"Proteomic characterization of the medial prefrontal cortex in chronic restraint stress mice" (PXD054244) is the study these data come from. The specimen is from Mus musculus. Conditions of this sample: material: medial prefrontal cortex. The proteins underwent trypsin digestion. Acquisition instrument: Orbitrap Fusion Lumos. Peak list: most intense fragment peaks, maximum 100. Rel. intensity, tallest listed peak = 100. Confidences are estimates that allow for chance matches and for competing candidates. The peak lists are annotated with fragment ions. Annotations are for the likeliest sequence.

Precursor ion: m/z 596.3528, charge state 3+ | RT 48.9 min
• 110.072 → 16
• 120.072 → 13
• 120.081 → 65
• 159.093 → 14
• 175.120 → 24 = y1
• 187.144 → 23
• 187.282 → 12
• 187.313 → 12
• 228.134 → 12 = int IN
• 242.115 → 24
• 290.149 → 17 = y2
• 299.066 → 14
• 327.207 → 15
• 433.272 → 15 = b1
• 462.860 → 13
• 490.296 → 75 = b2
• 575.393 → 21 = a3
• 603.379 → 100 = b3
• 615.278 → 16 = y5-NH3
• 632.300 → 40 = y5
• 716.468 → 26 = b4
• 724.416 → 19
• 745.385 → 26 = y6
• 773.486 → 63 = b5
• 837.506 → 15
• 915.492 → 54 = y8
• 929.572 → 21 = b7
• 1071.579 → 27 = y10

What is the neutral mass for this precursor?
That works out to 1786.037 Da: (m/z − 1.00728) × 3.

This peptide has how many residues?
14 residues.

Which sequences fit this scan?
[TMTpro]-QGLIGVGLINVEDR, probability 0.99

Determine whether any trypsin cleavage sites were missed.
No, none.